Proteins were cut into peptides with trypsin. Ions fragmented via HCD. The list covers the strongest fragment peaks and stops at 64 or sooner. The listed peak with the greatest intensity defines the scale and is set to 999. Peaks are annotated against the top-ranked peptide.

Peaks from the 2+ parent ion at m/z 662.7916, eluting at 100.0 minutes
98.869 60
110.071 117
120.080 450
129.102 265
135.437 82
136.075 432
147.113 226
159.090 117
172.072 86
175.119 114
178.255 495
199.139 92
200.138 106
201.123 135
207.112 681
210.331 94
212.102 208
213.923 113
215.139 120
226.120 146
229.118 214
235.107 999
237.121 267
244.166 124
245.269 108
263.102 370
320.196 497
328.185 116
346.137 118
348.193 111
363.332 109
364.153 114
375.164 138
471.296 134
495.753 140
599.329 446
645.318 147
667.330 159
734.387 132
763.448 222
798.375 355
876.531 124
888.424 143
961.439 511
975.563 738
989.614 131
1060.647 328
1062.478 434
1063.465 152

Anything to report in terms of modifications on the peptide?
Negative.

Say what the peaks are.
120.080  immonium F
129.102  y1-18
136.075  immonium Y
147.113  y1
235.107  a2
263.102  b2
346.137  b3-18
364.153  b3
667.330  y5
798.375  y6
961.439  y7
1062.478  y8

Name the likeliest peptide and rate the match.
#1 DFTYMDYLEK - almost certain

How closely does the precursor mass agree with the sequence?
Against the calculated m/z of 662.7919, the error is -0.5 ppm.

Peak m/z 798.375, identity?
The ion y6 accounts for m/z 798.375: the last 6 residues (MDYLEK), charge 1+.

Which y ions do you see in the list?
y1, y5, y6, y7 and y8.

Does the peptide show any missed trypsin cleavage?
Zero missed sites.